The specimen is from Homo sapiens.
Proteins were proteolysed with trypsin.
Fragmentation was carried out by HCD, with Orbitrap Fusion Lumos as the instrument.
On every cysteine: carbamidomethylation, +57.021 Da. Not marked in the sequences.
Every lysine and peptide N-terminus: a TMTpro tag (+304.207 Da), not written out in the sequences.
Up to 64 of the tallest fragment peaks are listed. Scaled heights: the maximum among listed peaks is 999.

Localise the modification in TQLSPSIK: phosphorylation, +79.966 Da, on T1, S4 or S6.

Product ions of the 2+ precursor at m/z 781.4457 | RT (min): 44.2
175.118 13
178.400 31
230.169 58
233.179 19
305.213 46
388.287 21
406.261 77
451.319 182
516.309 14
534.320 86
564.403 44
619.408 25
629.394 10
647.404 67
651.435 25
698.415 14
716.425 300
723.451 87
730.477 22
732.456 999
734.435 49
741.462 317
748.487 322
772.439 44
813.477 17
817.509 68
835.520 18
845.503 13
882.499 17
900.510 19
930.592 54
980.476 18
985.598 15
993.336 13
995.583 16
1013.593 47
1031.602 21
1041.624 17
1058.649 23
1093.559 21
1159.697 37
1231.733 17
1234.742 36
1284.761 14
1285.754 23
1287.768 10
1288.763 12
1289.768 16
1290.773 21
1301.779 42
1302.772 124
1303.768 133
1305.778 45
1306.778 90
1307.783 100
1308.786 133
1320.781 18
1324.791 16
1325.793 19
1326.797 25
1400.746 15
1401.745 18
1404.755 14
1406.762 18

The site turns out to be S4: TQLS[+79.9663]PSIK. The fragment evidence, y(3) at 651.435 and y(4) at 748.487, agrees with S4 but not with S6. Compatible with b(1) at 406.261, b(2) at 534.320 and b(3) at 647.404: S4. Not compatible: T1.

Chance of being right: 99%
Peak identities: 305.21 (whole tag); 406.26 (b(1)); 451.32 (y(1)); 516.31 (b(2)-H2O); 534.32 (b(2)); 564.40 (y(2)); 619.41 (a(3)); 629.39 (b(3)-H2O); 647.40 (b(3)); 651.44 (y(3)); 716.43 (b(4)-H3PO4); 730.48 (y(4)-H2O); 732.46 (precursor-H3PO4(2+)); 748.49 (y(4)); 772.44 (precursor-H2O(2+)); 813.48 (b(5)-H3PO4); 817.51 (y(5)-H3PO4); 900.51 (b(6)-H3PO4); 930.59 (y(6)-H3PO4); 980.48 (b(6)-H2O); 1013.59 (b(7)-H3PO4); 1058.65 (y(7)-H3PO4); 1093.56 (b(7)-H2O)